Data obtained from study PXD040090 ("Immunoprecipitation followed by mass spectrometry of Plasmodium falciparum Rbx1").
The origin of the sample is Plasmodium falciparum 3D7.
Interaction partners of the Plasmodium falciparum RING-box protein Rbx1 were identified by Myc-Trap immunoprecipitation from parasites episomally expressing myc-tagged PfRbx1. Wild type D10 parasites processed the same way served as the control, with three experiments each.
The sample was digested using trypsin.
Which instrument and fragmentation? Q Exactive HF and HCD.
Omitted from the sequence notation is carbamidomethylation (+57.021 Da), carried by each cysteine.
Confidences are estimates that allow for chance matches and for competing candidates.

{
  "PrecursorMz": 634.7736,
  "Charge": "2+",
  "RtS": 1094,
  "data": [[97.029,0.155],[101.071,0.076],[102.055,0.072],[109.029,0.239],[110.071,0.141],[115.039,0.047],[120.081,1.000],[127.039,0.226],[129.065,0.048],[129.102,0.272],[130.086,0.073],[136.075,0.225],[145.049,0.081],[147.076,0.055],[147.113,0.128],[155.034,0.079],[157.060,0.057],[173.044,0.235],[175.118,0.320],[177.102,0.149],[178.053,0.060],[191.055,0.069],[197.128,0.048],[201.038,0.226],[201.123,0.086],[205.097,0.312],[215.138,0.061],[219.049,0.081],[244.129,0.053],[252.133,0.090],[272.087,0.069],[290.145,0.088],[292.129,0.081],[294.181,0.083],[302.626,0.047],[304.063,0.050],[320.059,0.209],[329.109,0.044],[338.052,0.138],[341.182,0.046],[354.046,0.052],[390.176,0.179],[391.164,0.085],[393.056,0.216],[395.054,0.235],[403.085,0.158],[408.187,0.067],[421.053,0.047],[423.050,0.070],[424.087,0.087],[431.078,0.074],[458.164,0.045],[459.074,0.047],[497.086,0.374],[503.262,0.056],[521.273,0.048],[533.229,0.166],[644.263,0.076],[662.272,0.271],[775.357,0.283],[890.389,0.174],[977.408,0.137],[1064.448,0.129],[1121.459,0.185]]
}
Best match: FGSSDIENEDR - 0.99
Mods: none; Elemental formula: C51H77N15O23; Intensity explained: 39%; Cleavages seen: 9 of 10; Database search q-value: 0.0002; Protein: VPS13 domain-containing protein, putative (PF3D7_1346400, C0H5H6); Protein positions: 1899-1909; Neutral mass: 1267.533 Da; Residues whose order the peaks leave open: N8-E9
Explained peaks: 102.055 (imm. E) | 120.081 (imm. F) | 175.118 (y(1)+) | 177.102 (a(2)+) | 205.097 (b(2)+) | 290.145 (y(2)+) | 292.129 (b(3)+) | 533.229 (y(4)+) | 644.263 (y(5)-H2O+) | 662.272 (y(5)+) | 775.357 (y(6)+) | 890.389 (y(7)+) | 977.408 (y(8)+) | 1064.448 (y(9)+) | 1121.459 (y(10)+)